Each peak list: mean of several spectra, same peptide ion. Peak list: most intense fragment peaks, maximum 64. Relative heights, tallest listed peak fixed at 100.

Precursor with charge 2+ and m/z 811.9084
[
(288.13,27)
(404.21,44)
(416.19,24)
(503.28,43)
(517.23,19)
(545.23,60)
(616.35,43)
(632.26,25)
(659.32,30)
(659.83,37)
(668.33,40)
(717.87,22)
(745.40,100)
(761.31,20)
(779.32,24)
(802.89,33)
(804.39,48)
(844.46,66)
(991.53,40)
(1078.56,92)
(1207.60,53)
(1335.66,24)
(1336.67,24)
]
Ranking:
* MGVQESFVELVQEK (prob. 0.99)
Mods: none
Theoretical neutral mass: 1621.8022 Da
Explained intensity: 95%
Residues the ladder does not order: M1-G2, Q12-K14
Explained peaks:
- b3+, 288.13
- y3+, 404.21
- b4+, 416.19
- y4+, 503.28
- a5+, 517.23
- b5+, 545.23
- y5+, 616.35
- b6+, 632.26
- y11-H2O++, 659.32
- y11-H2O++ 13C, 659.83
- y11++, 668.33
- y12++, 717.87
- y6+, 745.40
- b7-H2O+, 761.31
- b7+, 779.32
- p-H2O++, 802.89
- y7+, 844.46
- y8+, 991.53
- y9+, 1078.56
- y10+, 1207.60
- y11+, 1335.66
- y11+ 13C, 1336.67

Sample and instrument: Organism(s): Zea mays. For these spectra the fragmentation method was CID.